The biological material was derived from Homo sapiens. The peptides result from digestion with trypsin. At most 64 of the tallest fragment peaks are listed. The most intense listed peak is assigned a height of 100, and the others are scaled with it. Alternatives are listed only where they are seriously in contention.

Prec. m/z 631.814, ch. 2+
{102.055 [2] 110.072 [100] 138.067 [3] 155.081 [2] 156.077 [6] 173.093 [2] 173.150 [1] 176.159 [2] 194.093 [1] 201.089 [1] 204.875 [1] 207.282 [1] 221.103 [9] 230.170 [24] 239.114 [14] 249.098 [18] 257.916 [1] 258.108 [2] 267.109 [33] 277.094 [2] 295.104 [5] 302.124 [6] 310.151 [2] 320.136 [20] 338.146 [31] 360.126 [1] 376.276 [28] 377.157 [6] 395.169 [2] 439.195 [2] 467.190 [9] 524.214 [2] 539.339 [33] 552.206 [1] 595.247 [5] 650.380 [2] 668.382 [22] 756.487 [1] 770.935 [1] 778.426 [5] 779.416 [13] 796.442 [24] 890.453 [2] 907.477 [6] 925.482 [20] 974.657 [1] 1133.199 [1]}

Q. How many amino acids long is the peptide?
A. The peptide is 8 residues long.

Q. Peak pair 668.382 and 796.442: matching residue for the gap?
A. Gap 128.060: glutamine (Q), residue mass 128.059.

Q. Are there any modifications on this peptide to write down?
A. Yes. Modification(s): a TMT 6/10/11-plex tag on K8.

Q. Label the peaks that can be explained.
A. 376.276 y1 | 539.339 y2 | 668.382 y3 | 796.442 y4 | 925.482 y5 | 201.089 b2 | 338.146 b3 | 467.190 b4 | 595.247 b5 | 778.426 y4-H2O | 779.416 y4-NH3 | 907.477 y5-H2O | 320.136 b3-H2O | 173.093 a2 | 310.151 a3 | 439.195 a4 | 239.114 internal EH-CO | 249.098 internal EH-H2O | 258.108 internal EQ | 267.109 internal EH | 377.157 internal HEQ-H2O | 395.169 internal HEQ | 524.214 internal EHEQ | 102.055 imm(E) | 110.072 imm(H) | 230.170 cleaved tag

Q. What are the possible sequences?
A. {"AEHEQEYK(tmt)": "high"}

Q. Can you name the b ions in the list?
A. b2, b3, b4 and b5.

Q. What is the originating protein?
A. Isoform 2 of TRAF2 and NCK-interacting protein kinase (TNIK, Q9UKE5-2), residues 440 to 447.